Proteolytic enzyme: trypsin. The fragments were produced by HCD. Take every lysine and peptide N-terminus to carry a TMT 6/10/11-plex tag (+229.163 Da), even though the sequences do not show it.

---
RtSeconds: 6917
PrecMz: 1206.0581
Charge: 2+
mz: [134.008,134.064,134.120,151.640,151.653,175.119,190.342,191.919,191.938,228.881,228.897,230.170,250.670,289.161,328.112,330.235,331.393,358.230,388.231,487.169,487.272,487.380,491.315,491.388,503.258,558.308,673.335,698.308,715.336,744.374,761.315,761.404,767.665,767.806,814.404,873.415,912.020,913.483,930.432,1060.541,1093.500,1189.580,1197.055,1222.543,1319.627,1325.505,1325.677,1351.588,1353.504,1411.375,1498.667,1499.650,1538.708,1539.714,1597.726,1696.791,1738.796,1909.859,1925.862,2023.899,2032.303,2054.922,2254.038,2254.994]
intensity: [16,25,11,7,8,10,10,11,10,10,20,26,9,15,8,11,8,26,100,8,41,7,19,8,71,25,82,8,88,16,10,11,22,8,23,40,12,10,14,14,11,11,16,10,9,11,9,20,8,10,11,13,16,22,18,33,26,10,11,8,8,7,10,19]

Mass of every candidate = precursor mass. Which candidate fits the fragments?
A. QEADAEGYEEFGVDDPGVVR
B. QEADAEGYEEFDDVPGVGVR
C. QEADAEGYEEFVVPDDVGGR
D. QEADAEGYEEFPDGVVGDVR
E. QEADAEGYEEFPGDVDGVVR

Candidate C, QEADAEGYEEFVVPDDVGGR. Ion matches (b and y): 17 for A, 17 for B, 25 for C, 17 for D and 17 for E.

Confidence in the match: fairly confident
Assignments: y1 at 175.119 | cleaved tag at 230.170 | y3 at 289.161 | int. PDD at 328.112 | a1 at 330.235 | b1 at 358.230 | y4 at 388.231 | b2 at 487.272 | y5 at 503.258 | b3 at 558.308 | b4 at 673.335 | y7-17 at 698.308 | y7 at 715.336 | b5 at 744.374 | y8 at 814.404 | b6 at 873.415 | y9 at 913.483 | b7 at 930.432 | y10 at 1060.541 | b8 at 1093.500 | y11 at 1189.580 | parent-18^2+ at 1197.055 | b9 at 1222.543 | b10 at 1351.588 | b11 at 1498.667 | y14 at 1538.708 | y14 iso1 at 1539.714 | b12 at 1597.726 | b13 at 1696.791 | y16 at 1738.796 | b16 at 2023.899